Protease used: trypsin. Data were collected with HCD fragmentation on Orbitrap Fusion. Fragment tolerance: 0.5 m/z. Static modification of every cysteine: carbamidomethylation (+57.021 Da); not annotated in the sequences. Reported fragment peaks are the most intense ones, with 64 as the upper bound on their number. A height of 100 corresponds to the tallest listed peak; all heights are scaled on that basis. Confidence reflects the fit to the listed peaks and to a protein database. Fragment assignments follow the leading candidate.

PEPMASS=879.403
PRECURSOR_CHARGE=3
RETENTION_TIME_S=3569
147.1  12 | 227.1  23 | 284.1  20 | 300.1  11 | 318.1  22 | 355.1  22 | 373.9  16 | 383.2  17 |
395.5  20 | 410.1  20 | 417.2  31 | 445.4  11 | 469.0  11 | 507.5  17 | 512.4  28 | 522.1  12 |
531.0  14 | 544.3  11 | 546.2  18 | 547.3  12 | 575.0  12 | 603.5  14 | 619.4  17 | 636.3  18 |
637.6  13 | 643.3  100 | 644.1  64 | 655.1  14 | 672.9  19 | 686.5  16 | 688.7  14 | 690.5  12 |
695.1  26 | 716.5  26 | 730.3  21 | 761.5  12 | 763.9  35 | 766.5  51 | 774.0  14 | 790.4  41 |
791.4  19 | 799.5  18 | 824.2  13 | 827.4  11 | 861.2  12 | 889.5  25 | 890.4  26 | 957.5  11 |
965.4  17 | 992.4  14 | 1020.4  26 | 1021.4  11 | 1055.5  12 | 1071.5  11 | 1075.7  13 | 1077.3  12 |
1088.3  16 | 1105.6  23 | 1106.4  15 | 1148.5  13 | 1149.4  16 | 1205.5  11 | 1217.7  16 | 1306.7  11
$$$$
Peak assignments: y1 (147.1), y5 (546.2), y6 (643.3), y7 (790.4), y8 (889.5), y8^2 (445.4), y9 (1020.4), y10 (1149.4), y14^2 (766.5), y22^2 (1217.7), b3 (318.1), b4 (417.2), b9 (992.4), b10 (1105.6), b13^2 (695.1), b3-18 (300.1), y7 13C (791.4), y9 13C (1021.4), b10 13C (1106.4)
Match: TTDVTGNCE[Methyl]LPEGVEMVM[Oxidation]PGDNIK
Est. probability: 85%
Other candidates: n/a
PTMs: methylation on E9 and oxidation on M18; Molecular formula: C108H178N28O42S3; Monoisotopic mass: 2635.1816 Da; Share of listed intensity explained: 39%; Cleavages seen: 13 of 23; Measured neutral mass: 2635.187 Da; Stretches of unproven order: T5-E9, P11-G13, G20-I23